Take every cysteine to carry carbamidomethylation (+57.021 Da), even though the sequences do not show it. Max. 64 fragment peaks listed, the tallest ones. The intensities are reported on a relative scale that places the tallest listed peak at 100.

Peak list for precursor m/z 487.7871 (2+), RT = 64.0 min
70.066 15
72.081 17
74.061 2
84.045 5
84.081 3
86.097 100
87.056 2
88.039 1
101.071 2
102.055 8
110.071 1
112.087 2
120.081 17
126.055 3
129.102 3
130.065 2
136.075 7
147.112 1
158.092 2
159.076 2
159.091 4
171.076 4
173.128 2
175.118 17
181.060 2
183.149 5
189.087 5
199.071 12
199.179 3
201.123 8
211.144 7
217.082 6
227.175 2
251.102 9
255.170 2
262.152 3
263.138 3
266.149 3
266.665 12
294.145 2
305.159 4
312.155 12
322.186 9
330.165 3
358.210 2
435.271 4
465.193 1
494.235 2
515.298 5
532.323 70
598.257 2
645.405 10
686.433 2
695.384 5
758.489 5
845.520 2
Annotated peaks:
y1+: 175.118
y2+: 322.186
y3+: 435.271
y4+: 532.323
y4++: 266.665
y5+: 645.405
y6+: 758.489
y7+: 845.520
b2+: 217.082
b3+: 330.165
y1-NH3+: 158.092
y2-NH3+: 305.159
y4-NH3+: 515.298
b2-H2O+: 199.071
b3-H2O+: 312.155
a1+: 102.055
a2+: 189.087
int. SL-CO: 173.128
int. LP-CO: 183.149
int. LL-CO: 199.179
int. SL: 201.123
int. LP: 211.144
int. LL: 227.175
int. PLF: 358.210
immonium P: 70.066
immonium E-H2O: 84.045
immonium L/I: 86.097
immonium R-NH3: 112.087
immonium F: 120.081
ID: ESLLPLFR
How sure: firm, 99%
Other possibilities: none in contention
Mods: none
Molecular formula: C46H75N11O12
Theoretical neutral mass: 973.5597 Da
Mass error: -0.0 ppm
Matched intensity: 80%
Bond coverage: 7 of 7
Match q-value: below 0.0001
Protein: Glutamate/phenylalanine/leucine/valine/L-tryptophan dehydrogenase C-terminal domain-containing protein (PHATRDRAFT_45239, B7FWY4)
Species: Phaeodactylum tricornutum
Order not fixed by the main ion series: none

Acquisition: The sample comes from Phaeodactylum tricornutum. The sample: material: cells. Digestion protease: trypsin. Tandem mass spectra were obtained on Q Exactive Plus.